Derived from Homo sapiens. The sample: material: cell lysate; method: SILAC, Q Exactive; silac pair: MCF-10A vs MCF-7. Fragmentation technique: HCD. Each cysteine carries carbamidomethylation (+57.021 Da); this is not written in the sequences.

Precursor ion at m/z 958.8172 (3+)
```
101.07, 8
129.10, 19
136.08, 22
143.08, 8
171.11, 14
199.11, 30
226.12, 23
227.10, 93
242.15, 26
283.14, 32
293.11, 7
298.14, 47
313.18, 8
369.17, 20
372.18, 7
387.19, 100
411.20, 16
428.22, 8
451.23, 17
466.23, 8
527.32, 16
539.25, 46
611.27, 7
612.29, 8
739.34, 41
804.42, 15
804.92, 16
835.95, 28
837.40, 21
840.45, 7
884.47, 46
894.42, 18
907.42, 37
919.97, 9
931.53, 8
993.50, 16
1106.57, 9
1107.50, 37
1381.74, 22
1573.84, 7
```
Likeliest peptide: AEPGQQQPAAEPPPAEGLLRPAGPGAPEAA, probability 0.90
Calculated monoisotopic mass: 2873.4308 Da; Mass error: -0.4 ppm; Bonds covered: 11 of 29; Source protein: Eukaryotic translation initiation factor 3 subunit B (EIF3B, P55884); Observed mass: 2873.430 Da; Stretches of unproven order: A1-P3, G4-Q6, P8-A9, A10-E11, P14-L19, P21-G23, P24-A26, P27-A30
Fragment assignments:
```
101.07, 8 "immonium Q"
129.10, 19 "n/a"
136.08, 22 "n/a"
143.08, 8 "y2-H2O"
171.11, 14 "int. GL"
199.11, 30 "int. EP-CO"
226.12, 23 "int. QP"
227.10, 93 "int. EP"
242.15, 26 "n/a"
283.14, 32 "int. PGQ"
293.11, 7 "n/a"
298.14, 47 "b3"
313.18, 8 "n/a"
369.17, 20 "y4-H2O"
372.18, 7 "n/a"
387.19, 100 "y4"
411.20, 16 "int. PGQQ"
428.22, 8 "n/a"
451.23, 17 "int. PAGPGA"
466.23, 8 "int. PAAEP"
527.32, 16 "n/a"
539.25, 46 "int. PGQQQ"
611.27, 7 "b6"
612.29, 8 "y7"
739.34, 41 "b7"
804.42, 15 "n/a"
804.92, 16 "n/a"
835.95, 28 "y18(2+)"
837.40, 21 "y10"
840.45, 7 "n/a"
884.47, 46 "y19(2+)"
894.42, 18 "n/a"
907.42, 37 "b9"
919.97, 9 "n/a"
931.53, 8 "n/a"
993.50, 16 "y11"
1106.57, 9 "n/a"
1107.50, 37 "b11"
1381.74, 22 "n/a"
1573.84, 7 "y17"
```